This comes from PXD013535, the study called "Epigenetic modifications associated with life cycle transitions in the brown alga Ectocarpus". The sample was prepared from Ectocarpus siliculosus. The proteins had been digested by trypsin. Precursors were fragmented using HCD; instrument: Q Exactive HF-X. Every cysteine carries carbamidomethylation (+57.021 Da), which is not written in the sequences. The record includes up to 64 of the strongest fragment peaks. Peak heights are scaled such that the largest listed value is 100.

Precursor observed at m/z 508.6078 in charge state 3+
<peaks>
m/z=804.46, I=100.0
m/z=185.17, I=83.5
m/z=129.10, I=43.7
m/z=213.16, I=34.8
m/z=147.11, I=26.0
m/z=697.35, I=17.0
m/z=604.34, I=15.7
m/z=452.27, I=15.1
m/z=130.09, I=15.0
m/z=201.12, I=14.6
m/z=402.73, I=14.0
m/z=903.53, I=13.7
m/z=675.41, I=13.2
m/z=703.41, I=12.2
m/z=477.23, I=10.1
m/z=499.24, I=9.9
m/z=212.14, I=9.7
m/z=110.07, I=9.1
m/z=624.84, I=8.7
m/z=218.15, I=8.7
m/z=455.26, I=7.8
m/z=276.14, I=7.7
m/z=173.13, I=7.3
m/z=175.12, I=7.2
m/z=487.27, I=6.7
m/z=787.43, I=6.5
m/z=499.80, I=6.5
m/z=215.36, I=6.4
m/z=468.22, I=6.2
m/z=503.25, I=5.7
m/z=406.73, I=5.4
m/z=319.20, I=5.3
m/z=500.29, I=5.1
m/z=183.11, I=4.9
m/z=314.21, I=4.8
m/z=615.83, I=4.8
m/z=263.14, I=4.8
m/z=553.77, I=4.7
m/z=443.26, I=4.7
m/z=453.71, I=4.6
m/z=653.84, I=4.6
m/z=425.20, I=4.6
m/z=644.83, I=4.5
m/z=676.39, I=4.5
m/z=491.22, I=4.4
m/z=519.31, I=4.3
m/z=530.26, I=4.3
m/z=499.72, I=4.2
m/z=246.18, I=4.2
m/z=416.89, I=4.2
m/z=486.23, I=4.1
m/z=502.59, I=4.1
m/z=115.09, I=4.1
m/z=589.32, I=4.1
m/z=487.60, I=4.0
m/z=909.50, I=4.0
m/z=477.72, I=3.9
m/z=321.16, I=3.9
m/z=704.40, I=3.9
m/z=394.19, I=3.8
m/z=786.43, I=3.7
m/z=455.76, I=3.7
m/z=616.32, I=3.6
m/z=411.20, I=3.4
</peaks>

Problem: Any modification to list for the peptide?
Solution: Yes. To be listed: oxidation on M1.

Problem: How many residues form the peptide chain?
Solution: It has 14 residues.

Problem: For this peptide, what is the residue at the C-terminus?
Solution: The residue is lysine (K).

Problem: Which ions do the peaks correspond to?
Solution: 147.11: y1, 218.15: y2, 319.20: y3, 519.31: y5, 675.41: y7, 406.73: y8^2+, 909.50: y9, 455.26: y9^2+, 624.84: y12^2+, 276.14: b2, 425.20: b7^2+, 453.71: b8^2+, 503.25: b9^2+, 553.77: b10^2+, 653.84: b12^2+, 129.10: y1-18, 130.09: y1-17, 201.12: y2-17, 615.83: y12-18^2+, 616.32: y12-17^2+, 212.14: b2-64, 644.83: b12-18^2+, 487.27: precursor-64^3+, 110.07: H immonium

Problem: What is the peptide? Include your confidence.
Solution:
- M[Oxidation]KHTTPHGVTVTAK | 90%
Likely interfering peptide: IVTVNNTKK, 2+, precursor 508.81. Ions: 213.16: b2, 314.21: b3, 604.34: y5, 703.41: y6, 804.46: y7, 903.53: y8